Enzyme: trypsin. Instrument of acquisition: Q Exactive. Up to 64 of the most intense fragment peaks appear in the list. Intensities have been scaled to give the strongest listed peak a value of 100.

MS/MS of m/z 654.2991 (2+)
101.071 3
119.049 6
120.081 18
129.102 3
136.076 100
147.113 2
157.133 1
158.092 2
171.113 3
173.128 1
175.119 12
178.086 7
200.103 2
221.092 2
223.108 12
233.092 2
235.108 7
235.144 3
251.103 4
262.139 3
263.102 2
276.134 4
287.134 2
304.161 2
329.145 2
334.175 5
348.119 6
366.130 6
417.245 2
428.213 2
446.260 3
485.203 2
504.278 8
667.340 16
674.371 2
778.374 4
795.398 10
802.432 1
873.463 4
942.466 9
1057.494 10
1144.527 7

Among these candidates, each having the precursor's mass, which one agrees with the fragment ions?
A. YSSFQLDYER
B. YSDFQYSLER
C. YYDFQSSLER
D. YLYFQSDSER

Chosen: B (YSDFQYSLER). Looking at matched b and y ions, we get 6 for A, 12 for B, 5 for C and 3 for D.

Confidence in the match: 99%
Labelled peaks:
101.071  imm Q
120.081  imm F
136.076  imm Y
158.092  y1-NH3
175.119  y1
223.108  a2
233.092  b2-H2O
235.108  internal DF-CO
251.103  b2
263.102  internal DF
276.134  internal FQ
287.134  y2-NH3
304.161  y2
334.175  y5++
348.119  b3-H2O
366.130  b3
417.245  y3
504.278  y4
667.340  y5
778.374  y6-NH3
795.398  y6
942.466  y7
1057.494  y8
1144.527  y9
Apparently also in the isolation window: LGYVAQEVAIDK (2+, m/z 653.36): y1 147.113, b2 171.113, y2 262.139, y4 446.260, y6 674.371, y7 802.432, y8 873.463